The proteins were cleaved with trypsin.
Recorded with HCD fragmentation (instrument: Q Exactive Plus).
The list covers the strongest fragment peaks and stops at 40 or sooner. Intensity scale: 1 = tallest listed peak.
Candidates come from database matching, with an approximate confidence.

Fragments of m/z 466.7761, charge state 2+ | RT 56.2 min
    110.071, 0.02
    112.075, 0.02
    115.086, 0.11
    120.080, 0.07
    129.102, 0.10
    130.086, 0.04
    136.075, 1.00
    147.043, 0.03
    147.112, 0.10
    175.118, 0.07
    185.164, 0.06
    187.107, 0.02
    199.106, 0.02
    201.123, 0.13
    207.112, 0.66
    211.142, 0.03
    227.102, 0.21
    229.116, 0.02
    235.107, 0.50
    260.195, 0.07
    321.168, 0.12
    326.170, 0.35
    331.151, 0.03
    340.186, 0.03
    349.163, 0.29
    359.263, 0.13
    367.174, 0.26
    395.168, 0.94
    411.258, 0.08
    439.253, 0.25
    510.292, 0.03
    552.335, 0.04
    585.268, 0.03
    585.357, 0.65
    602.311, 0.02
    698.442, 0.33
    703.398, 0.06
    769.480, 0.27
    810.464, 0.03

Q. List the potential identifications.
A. {"YALPEVIK": "99%"}

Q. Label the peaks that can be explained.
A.
Imm-Y	136.075
a2	207.112
y5	585.357
b2	235.107
internal PEV	326.170
y6	698.442
y7	769.480
internal LPEV	439.253
internal PE	227.102
internal EV-CO	201.123
y3	359.263
y1	147.112
y1-H2O	129.102
y2	260.195
y1-NH3	130.086
internal LPE	340.186
internal LP	211.142
internal EV	229.116
internal PE-CO	199.106

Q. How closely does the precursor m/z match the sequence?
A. The calculated m/z is 466.7762, so the error is -0.2 ppm.

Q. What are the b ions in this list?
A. b2.

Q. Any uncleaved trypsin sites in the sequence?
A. Count: 0.